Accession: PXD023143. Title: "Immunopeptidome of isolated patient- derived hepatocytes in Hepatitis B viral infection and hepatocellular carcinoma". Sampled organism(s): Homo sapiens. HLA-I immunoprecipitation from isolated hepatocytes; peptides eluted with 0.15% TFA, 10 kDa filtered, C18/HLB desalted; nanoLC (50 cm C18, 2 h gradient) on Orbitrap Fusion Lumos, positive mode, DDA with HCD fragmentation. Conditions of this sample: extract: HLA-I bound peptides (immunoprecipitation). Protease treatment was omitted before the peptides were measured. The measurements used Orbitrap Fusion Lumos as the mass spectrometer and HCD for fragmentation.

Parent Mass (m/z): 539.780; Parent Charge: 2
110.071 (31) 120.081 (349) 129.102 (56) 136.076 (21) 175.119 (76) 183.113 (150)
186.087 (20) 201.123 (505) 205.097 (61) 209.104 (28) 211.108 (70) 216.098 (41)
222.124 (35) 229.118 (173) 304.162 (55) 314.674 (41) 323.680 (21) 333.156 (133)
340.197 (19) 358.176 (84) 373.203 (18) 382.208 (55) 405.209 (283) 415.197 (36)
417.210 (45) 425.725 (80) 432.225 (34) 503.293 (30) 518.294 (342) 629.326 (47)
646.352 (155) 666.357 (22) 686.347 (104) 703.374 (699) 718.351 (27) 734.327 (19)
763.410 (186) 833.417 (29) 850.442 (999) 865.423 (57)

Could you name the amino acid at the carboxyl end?
Arginine (R).

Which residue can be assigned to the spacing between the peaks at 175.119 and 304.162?
The residue mass of glutamate (E) is 129.043, which matches the gap of 129.043.

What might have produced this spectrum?
EVFGQITER (99%)

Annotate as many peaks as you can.
120.081 imm F; 175.119 y1; 186.087 internal-GQ; 201.123 a2; 205.097 internal-FG; 211.108 b2-18; 229.118 b2; 304.162 y2; 314.674 y5-18^2; 323.680 y5^2; 333.156 internal-FGQ; 358.176 b3-18; 405.209 y3; 415.197 b4-18; 417.210 y7-17^2; 425.725 y7^2; 432.225 internal-VFGQ; 518.294 y4; 629.326 y5-17; 646.352 y5; 686.347 y6-17; 703.374 y6; 833.417 y7-17; 850.442 y7

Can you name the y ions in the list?
y1, y2, y3, y4, y5, y6 and y7.

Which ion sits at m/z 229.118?
The peak at m/z 229.118 is b2: the first 2 residues (EV), charge 1+.